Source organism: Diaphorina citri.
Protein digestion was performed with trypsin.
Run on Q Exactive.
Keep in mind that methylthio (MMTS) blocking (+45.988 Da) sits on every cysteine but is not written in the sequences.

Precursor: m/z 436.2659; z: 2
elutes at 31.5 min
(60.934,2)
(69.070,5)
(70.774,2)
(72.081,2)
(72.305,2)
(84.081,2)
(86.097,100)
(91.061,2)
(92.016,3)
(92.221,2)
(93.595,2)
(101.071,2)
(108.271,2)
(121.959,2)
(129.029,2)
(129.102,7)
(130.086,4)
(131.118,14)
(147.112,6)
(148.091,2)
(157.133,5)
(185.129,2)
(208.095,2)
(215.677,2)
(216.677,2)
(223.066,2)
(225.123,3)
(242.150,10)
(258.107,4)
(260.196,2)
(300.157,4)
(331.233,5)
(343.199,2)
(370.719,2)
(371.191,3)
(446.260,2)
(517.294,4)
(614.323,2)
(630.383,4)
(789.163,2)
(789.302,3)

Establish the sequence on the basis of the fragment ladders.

The uncharged mass of the precursor at m/z 436.2659 (2+) is 870.517 Da.

y ladder, read from the C-terminal end, beginning with water plus a proton (19.018):
y1 147.112: +128.094 = K
y2 260.196: +113.084 = L/I
y3 331.233: +71.037 = A
y4 446.260: +115.027 = D
y5 517.294: +71.034 = A
y6 630.383: +113.089 = L/I
The gap from the last y ion to the whole peptide (MH+) is 241.14, which corresponds to perhaps L/I + Q (order unknown)

The steps fix [gap 241.14]LADALK, where a mass stands for residues that they leave open. Read L as L or I.

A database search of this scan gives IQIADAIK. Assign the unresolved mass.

241.14 Da is IQ, whose residues add up to 241.143.
Calculated mass 870.517 Da; observed 870.517 Da.

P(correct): 0.99
Assignments:
84.08 → imm K-NH3
86.10 → imm L/I
101.07 → imm Q
129.10 → y1-H2O
130.09 → y1-NH3
147.11 → y1
157.13 → internal IA-CO
185.13 → internal IA
225.12 → b2-NH3
242.15 → b2
258.11 → internal ADA
260.20 → y2
300.16 → internal IAD
331.23 → y3
370.72 → y7-H2O^2
371.19 → internal IADA
446.26 → y4
517.29 → y5
630.38 → y6